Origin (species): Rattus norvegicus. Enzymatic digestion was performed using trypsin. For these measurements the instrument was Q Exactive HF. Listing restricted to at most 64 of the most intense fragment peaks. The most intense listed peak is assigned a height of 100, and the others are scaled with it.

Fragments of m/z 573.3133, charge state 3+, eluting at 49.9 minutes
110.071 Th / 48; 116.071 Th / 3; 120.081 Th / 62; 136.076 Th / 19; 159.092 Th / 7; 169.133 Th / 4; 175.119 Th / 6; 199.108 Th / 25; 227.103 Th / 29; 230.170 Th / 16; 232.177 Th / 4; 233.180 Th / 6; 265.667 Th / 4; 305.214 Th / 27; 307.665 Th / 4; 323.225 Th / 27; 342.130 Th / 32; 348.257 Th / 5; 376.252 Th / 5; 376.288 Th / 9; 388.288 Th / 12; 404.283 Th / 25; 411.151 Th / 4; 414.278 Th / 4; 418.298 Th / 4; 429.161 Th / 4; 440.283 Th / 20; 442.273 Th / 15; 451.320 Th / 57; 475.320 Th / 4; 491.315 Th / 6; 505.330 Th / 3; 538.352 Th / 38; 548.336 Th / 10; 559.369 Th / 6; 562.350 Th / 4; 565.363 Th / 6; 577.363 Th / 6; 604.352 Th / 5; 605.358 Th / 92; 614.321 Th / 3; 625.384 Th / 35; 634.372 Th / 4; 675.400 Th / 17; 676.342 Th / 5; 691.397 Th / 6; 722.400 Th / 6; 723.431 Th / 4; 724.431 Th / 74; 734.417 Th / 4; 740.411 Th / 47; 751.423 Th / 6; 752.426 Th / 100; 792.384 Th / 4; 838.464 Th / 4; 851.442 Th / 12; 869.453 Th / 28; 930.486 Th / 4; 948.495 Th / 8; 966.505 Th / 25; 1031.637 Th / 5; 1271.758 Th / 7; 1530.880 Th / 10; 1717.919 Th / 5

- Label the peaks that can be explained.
  y1 +K(+304.21) (451.320), y2 +S (538.352), y3 +S (625.384), y4 +D (740.411), y5 +E (869.453), y6 +P (966.505), b1 +(+304.21)-V (404.283), b2 +S (491.315), b3 +G (548.336), b4 +G (605.358), b5 +F (752.426), y4-H2O (722.400), y5-H2O (851.442), y6-H2O (948.495), b5-H2O (734.417), a1 (376.288), a4 (577.363), a5 (724.431), p (1717.919), internal-PE-CO (199.108), internal-PE (227.103), internal-PED (342.130), internal-PEDS (429.161), imm(F) (120.081), intact tag (305.214)

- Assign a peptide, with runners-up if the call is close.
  {"(+304.21)-VSGGFPEDSSK(+304.21)": 0.99}

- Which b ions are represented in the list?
  b1, b2, b3, b4 and b5.